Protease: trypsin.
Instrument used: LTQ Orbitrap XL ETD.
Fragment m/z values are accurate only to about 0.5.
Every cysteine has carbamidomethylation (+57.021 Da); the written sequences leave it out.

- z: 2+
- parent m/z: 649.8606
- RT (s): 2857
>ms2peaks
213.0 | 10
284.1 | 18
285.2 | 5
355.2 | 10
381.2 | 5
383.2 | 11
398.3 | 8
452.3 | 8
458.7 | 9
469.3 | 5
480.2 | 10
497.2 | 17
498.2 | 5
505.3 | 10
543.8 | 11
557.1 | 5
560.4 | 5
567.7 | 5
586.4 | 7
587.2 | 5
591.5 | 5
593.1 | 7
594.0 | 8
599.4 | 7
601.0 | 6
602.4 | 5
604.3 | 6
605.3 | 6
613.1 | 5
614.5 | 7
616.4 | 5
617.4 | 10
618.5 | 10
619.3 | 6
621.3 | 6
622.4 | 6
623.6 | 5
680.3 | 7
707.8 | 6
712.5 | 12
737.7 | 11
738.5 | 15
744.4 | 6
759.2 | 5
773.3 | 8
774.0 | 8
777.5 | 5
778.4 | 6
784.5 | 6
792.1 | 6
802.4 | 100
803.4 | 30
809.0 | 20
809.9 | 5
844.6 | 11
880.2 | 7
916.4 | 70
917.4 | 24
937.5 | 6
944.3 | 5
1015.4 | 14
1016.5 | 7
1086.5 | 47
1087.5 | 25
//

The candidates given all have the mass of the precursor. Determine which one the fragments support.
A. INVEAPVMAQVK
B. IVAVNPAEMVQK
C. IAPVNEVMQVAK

IVAVNPAEMVQK (B).

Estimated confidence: 0.99
Assigned peaks: y7 (802.4), y8 (916.4), y10 (1086.5), y7 13C (803.4), y10 13C (1087.5), y8 13C (917.4), b3 (284.1), b5 (497.2), y9 (1015.4), b4 (383.2), y10 2+ (543.8), b5-NH3 (480.2), a4 (355.2), b2 (213.0), y4 (505.3), y8 2+ (458.7), y9 13C (1016.5), a5 (469.3), b5 13C (498.2)